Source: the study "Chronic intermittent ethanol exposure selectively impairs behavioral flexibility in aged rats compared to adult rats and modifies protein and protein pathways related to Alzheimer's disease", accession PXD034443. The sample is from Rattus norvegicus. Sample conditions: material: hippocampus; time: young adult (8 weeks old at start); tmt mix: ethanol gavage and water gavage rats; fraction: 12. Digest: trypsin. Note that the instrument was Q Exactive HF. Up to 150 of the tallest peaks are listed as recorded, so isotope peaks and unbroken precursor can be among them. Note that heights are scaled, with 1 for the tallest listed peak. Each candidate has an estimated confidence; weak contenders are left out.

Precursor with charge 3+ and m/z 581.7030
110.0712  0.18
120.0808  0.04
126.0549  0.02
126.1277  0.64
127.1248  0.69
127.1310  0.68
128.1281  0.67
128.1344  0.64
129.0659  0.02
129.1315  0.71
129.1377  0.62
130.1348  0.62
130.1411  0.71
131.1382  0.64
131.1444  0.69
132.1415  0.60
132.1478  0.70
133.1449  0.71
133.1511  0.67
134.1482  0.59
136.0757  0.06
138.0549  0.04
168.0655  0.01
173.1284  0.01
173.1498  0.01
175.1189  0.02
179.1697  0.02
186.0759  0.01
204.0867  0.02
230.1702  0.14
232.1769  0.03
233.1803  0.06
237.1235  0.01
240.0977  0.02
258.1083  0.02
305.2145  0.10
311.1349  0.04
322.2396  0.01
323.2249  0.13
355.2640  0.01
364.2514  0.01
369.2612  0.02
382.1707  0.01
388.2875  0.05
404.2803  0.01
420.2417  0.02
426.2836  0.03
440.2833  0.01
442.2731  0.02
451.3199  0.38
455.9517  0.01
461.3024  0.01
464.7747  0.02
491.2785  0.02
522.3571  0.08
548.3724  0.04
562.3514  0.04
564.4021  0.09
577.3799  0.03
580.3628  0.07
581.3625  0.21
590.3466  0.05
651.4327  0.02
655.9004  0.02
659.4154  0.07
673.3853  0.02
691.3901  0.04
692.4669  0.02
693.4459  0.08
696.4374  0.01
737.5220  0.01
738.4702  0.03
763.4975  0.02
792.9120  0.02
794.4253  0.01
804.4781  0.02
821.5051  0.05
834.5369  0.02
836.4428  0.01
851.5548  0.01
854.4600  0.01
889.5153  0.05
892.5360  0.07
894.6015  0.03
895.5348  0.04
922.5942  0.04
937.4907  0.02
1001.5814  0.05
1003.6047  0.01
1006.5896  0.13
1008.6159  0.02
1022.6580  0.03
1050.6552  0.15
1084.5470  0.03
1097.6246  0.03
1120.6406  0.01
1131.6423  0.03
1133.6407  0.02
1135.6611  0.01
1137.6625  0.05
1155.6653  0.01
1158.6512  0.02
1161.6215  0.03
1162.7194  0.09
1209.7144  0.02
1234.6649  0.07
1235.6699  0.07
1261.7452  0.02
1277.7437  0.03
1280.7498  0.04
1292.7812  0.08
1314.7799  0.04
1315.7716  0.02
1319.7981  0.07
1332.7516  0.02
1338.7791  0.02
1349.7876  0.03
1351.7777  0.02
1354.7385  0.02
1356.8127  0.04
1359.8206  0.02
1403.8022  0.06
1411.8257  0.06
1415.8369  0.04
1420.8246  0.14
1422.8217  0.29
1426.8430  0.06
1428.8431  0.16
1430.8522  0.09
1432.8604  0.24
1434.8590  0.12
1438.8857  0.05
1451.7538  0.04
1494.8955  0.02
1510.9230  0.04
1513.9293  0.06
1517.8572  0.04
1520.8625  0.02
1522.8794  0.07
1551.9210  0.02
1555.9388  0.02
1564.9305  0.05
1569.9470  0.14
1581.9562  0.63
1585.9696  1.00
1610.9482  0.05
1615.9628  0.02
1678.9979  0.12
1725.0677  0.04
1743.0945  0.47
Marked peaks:
451.3199 → y1
693.4459 → y3
821.5051 → y4
892.5360 → y5
1006.5896 → y6
737.5220 → b1
369.2612 → b1^2
851.5548 → b2
426.2836 → b2^2
922.5942 → b3
1050.6552 → b4
1292.7812 → b6
562.3514 → y2-H2O
804.4781 → y4-NH3
834.5369 → b2-NH3
894.6015 → a3
1022.6580 → a4
1743.0945 → p
305.2145 → tag ion
126.1277 → tag reporter
127.1248 → tag reporter
127.1310 → tag reporter
128.1281 → tag reporter
128.1344 → tag reporter
129.1315 → tag reporter
129.1377 → tag reporter
130.1348 → tag reporter
130.1411 → tag reporter
131.1382 → tag reporter
131.1444 → tag reporter
132.1415 → tag reporter
132.1478 → tag reporter
133.1449 → tag reporter
133.1511 → tag reporter
134.1482 → tag reporter
Proposed sequence: [TMTpro]-K[TMTpro]NAQLEK[TMTpro]
Match probability: 90%
Other contenders: -
Modified residues: a TMTpro tag on the N-terminus, a TMTpro tag on K1 and a TMTpro tag on K7; Precursor mass error: -0.0 ppm; Bonds covered: 5 of 6; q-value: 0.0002; Neutral mass: 1742.087 Da